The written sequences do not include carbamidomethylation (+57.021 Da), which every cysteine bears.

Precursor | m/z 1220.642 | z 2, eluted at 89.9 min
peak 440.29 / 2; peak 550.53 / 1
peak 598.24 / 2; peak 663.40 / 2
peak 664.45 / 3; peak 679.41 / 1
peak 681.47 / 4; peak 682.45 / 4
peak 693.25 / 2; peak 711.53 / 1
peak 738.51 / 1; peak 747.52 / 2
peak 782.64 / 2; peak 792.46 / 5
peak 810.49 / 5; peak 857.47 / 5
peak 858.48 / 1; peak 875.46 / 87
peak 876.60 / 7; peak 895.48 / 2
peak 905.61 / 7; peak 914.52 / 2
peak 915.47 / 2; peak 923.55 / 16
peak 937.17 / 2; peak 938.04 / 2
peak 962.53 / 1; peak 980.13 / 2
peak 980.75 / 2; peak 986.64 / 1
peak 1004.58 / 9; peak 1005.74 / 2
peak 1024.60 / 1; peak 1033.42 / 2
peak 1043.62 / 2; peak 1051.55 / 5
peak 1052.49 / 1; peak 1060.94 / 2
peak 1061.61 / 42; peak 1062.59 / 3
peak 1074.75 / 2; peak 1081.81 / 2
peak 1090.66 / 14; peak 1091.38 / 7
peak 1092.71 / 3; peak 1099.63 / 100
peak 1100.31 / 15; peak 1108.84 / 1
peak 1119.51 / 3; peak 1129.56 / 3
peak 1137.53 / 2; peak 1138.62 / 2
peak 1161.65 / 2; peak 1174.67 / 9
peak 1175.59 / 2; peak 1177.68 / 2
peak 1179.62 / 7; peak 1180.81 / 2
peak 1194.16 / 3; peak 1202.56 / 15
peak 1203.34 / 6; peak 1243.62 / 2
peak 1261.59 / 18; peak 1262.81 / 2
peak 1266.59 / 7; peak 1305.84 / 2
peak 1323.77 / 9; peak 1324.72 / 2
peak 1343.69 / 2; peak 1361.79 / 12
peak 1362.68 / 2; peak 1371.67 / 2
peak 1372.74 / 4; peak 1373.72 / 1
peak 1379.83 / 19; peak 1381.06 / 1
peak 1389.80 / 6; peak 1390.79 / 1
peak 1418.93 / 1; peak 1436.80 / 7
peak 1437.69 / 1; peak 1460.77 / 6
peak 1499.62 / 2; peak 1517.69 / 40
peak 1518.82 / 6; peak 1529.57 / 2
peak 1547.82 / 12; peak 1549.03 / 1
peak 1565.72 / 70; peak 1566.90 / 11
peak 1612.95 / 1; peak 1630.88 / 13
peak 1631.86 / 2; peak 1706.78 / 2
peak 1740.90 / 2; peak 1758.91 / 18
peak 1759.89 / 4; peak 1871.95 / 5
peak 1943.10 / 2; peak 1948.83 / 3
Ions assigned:
- 875.46: y_8
- 1004.58: y_9 +E
- 1061.61: y_10 +G
- 1174.67: y_11 +I
- 1261.59: y_12 +S
- 1389.80: y_13 +Q
- 1460.77: y_14 +A
- 1517.69: y_15 +G
- 1630.88: y_16 +I
- 1758.91: y_18 +GA
- 1871.95: y_19 +I
- 1943.10: y_20 +A
- 1099.63: y_23(2+) +PGT
- 682.45: b_7
- 810.49: b_9 +GA
- 923.55: b_10 +I
- 1051.55: b_12 +GA
- 1179.62: b_13 +Q
- 1266.59: b_14 +S
- 1379.83: b_15 +I
- 1436.80: b_16 +G
- 1565.72: b_17 +E
- 1948.83: b_21
- 857.47: y_8-H2O
- 1372.74: y_13-NH3
- 1499.62: y_15-H2O
- 1090.66: y_23-H2O(2+)
- 664.45: b_7-H2O
- 792.46: b_9-H2O
- 905.61: b_10-H2O
- 1361.79: b_15-H2O
- 1547.82: b_17-H2O
- 876.60: y_8 iso1
- 1005.74: y_9 iso1
- 1052.49: b_12 iso1
- 1062.59: y_10 iso1
- 1175.59: y_11 iso1
- 1180.81: b_13 iso1
- 1373.72: y_13-NH3 iso1
- 1390.79: y_13 iso1
- 1437.69: b_16 iso1
- 1518.82: y_15 iso1
- 1566.90: b_17 iso1
- 1631.86: y_16 iso1
- 1759.89: y_18 iso1
Rank 1: LEPGTAIGAIGAQSIGEPGTQMTLK (99%)
Modified residues: none | Molecular formula: C105H178N28O36S | Explained intensity: 81% | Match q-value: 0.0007 | Taxon: Saccharomyces cerevisiae | Observed mass: 2439.269 Da | Order not fixed by the main ion series: L1-E2, P3-T5, G8-A9, P18-Q21, M22-K25

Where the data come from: The analysed material came from Saccharomyces cerevisiae. Experimental condition: material: daughter cells; treatment: alpha-factor synchronization; time: one cell cycle after G1 release; fraction: fraction 4. Proteins were cut into peptides with trypsin. Mass spectrometer: LTQ Orbitrap. Low-resolution MS/MS; allow 0.5 m/z on fragment masses.